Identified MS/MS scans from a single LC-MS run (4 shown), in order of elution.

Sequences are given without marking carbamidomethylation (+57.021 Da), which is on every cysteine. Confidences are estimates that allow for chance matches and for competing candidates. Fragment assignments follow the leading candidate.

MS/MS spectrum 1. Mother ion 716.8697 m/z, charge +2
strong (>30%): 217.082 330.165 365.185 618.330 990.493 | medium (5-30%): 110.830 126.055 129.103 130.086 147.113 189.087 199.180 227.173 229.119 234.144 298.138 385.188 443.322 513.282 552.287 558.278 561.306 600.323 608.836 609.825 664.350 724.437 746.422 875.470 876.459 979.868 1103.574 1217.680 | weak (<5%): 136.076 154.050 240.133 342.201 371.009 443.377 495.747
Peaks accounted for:
- 217.08: b2
- 990.49: y9
- 330.17: b3
- 618.33: y6
- 365.19: y3
- 189.09: a2
- 1103.57: y10
- 234.14: y2
- 875.47: y8
- 746.42: y7
- 129.10: y1-18
- 561.31: y5
- 608.84: y11^2+
- 199.18: int II-28
- 600.32: y6-18
- 130.09: y1-17
- 147.11: y1
- 552.29: y10^2+
- 664.35: y12-18^2+
- 385.19: int GPVM
- 229.12: int ID
- 227.17: int II
- 558.28: b5
- 342.20: int IID
- 495.75: y9^2+
Interpretation: SEIIDEKGPVMSK (prob. 0.99)
Source protein: Kinetochore-associated protein DSN1 homolog (DSN1, Q9H410); Protein positions: 7-19; Precursor neutral mass: 1431.725 Da

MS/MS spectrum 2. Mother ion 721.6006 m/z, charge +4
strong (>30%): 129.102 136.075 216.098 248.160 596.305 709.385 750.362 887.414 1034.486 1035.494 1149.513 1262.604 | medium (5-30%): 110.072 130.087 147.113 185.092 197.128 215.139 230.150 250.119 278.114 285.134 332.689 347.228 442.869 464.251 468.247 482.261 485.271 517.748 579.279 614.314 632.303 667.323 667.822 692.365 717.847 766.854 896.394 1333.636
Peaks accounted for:
- 750.36: y7
- 129.10: y1-18
- 596.31: b5-18
- 136.08: immonium Y
- 248.16: y2
- 887.41: y8
- 709.39: b6-18
- 216.10: int TN
- 1149.51: y10
- 1035.49: y9 isotope
- 1034.49: y9
- 1262.60: y11
- 614.31: b5
- 347.23: y3
- 278.11: int NY
- 110.07: immonium H
- 147.11: y1
- 517.75: y9^2+
- 485.27: int LKEN
- 130.09: y1-17
- 215.14: a2
- 667.82: y12^2+ isotope
- 1333.64: y12
- 667.32: y12^2+
- 717.85: y13^2+
- 230.15: y2-18
- 250.12: int NY-28
- 285.13: int FH
- 482.26: b4-18
Interpretation: ELKENIQTTNYNTALDFHSNSDVTK with an M+1 precursor (prob. 0.90)
Source protein: Outer kinetochore KNL1 complex subunit KNL1 (KNL1, Q8NG31); Protein positions: 1532-1556; Precursor neutral mass: 2882.373 Da (M+1 peak)

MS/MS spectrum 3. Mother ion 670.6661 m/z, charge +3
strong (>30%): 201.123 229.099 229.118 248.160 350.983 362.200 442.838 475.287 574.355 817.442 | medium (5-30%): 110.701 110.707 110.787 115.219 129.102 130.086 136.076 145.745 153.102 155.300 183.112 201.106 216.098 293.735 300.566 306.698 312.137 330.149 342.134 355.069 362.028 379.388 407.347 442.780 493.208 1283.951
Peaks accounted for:
- 201.12: a2
- 475.29: y4
- 229.12: b2
- 817.44: y7
- 574.36: y5
- 362.20: y3
- 248.16: y2
- 229.10: int PM
- 330.15: int PMT
- 493.21: int PMTY
- 216.10: int SQ
- 136.08: immonium Y
- 201.11: int PM-28
- 312.14: int PMT-18
- 129.10: y1-18
- 130.09: y1-17
Interpretation: VEPMTYLGSSQNEVLNTK (prob. 0.90)
Source protein: Kinetochore-associated protein DSN1 homolog (DSN1, Q9H410); Protein positions: 254-271; Precursor neutral mass: 2008.976 Da

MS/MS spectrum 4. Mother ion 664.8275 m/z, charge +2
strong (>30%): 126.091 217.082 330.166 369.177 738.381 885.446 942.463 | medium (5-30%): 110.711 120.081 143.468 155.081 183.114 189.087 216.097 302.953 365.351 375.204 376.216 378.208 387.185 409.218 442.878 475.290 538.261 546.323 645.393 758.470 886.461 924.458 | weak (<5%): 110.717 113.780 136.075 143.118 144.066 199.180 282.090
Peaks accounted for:
- 942.46: y8
- 738.38: y6
- 217.08: int ES
- 330.17: int SLE
- 369.18: b3-18
- 885.45: y7
- 538.26: y4
- 409.22: y3
- 924.46: y8-18
- 189.09: int ES-28
- 120.08: immonium F
- 387.19: b3
Interpretation: [Acetyl]-DTKGFSLESFR (prob. 0.95)
Source protein: Kinetochore-associated protein DSN1 homolog (DSN1, Q9H410); Protein positions: 155-165; Precursor neutral mass: 1327.640 Da

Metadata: This one is from Homo sapiens. The proteins had been digested by trypsin. Fragmentation by HCD.